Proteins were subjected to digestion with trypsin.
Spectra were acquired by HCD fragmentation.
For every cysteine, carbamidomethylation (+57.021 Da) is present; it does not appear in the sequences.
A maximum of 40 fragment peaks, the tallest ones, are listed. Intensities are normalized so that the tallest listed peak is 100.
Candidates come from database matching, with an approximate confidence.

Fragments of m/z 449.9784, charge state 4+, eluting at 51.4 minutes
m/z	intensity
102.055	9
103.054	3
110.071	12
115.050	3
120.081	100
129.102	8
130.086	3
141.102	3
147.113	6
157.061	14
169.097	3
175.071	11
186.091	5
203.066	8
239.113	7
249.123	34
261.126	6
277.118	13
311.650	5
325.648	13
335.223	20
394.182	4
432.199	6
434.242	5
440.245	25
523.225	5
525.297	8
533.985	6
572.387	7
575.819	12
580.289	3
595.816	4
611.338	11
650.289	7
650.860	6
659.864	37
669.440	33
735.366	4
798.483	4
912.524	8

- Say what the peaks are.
  102.055 imm E | 110.071 imm H | 120.081 imm F | 129.102 y1-H2O | 130.086 y1-NH3 | 141.102 internal-PA-CO | 147.113 y1 | 169.097 internal-PA | 175.071 internal-SD-CO | 203.066 internal-SD | 239.113 internal-TH | 249.123 a2 | 277.118 b2 | 335.223 y6^2 | 440.245 y12^3 | 525.297 y9^2 | 572.387 y5 | 575.819 y10^2 | 611.338 y11^2 | 650.289 internal-PATHNE | 650.860 y12-H2O^2 | 659.864 y12^2 | 669.440 y6 | 798.483 y7 | 912.524 y8

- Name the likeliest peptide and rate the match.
  FESDPATHNEPGVRLK [99%]

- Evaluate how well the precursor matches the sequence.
  Expected m/z 449.9786; deviation -0.5 ppm.

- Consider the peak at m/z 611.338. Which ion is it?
  The m/z 611.338 peak is y11^2, meaning the last 11 residues (ATHNEPGVRLK), charge 2+.